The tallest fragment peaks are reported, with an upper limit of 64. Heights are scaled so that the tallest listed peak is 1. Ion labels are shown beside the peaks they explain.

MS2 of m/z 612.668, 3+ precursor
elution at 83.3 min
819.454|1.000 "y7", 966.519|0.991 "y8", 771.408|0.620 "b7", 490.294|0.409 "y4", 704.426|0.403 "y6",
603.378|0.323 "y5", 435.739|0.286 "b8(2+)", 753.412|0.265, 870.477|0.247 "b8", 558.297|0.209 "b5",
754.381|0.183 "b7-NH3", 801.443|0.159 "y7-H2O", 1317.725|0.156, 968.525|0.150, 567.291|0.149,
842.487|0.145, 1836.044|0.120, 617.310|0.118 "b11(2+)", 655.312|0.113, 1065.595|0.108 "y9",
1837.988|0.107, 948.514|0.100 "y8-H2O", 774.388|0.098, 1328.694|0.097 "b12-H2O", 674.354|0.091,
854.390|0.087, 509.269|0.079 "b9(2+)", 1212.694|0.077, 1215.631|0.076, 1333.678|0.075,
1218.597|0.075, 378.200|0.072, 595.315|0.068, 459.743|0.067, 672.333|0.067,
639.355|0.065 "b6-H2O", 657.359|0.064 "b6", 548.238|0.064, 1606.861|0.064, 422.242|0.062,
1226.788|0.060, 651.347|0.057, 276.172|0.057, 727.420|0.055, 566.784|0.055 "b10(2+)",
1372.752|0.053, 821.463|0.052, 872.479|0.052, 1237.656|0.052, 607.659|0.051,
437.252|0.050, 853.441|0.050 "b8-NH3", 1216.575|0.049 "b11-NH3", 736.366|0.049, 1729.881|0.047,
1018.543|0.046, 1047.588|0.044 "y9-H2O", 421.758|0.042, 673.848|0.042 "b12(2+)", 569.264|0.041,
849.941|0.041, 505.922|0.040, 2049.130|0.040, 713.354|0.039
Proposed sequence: RKGTDVNVFN[+0.9840]TILTTR
Posterior probability: 0.99
Chemical formula: C79H134N24O26; Source protein: Annexin A1 (ANXA1, P04083); Location: 213-228; Taxon: Homo sapiens

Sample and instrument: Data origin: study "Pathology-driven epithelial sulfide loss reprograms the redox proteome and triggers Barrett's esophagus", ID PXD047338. Sample: Homo sapiens. Conditions of this sample: material: esophageal biopsy. The protease used was trypsin. The peptides were measured on timsTOF Pro 2.